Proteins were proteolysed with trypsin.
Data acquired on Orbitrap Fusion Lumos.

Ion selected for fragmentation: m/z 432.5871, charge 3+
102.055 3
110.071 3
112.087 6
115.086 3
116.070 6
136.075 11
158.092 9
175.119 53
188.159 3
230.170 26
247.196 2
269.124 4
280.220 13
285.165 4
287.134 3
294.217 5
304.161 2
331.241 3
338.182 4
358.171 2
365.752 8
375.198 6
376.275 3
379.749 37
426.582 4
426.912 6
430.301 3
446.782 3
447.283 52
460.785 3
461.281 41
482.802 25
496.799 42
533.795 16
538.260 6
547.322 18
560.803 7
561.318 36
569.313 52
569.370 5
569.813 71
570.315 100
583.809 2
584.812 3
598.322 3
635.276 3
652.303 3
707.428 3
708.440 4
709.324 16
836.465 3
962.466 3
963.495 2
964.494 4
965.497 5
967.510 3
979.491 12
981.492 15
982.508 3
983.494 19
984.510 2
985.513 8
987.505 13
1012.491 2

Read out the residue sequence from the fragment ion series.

From precursor m/z 432.5871 and charge 3+, the neutral mass comes to 1294.739 Da.

y fragments, read from the C-terminus, starting with one water and one proton (19.018):
y1 175.119: +156.101 = R
y2 304.161: +129.042 = E
y3 375.198: +71.037 = A
y4 538.260: +163.062 = Y
y5 652.303: +114.043 = N
y6 709.324: +57.021 = G
MH+ exceeds the last y ion by 586.42, corresponding to K(+229.16) with the terminal +229.16

The match is (+229.16)-K(+229.16)GNYAER (calculated mass 1294.740 Da).

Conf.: almost certain, 99%
Peak identities:
102.055,immonium E
112.087,immonium R-NH3
136.075,immonium Y
158.092,y1-NH3
175.119,y1
230.170,cleaved tag
287.134,y2-NH3
294.217,b1++
304.161,y2
358.171,y3-NH3
375.198,y3
379.749,b3++
426.582,precursor-H2O+++
426.912,precursor-NH3+++
461.281,b4++
496.799,b5++
538.260,y4
561.318,b6++
635.276,y5-NH3
652.303,y5
709.324,y6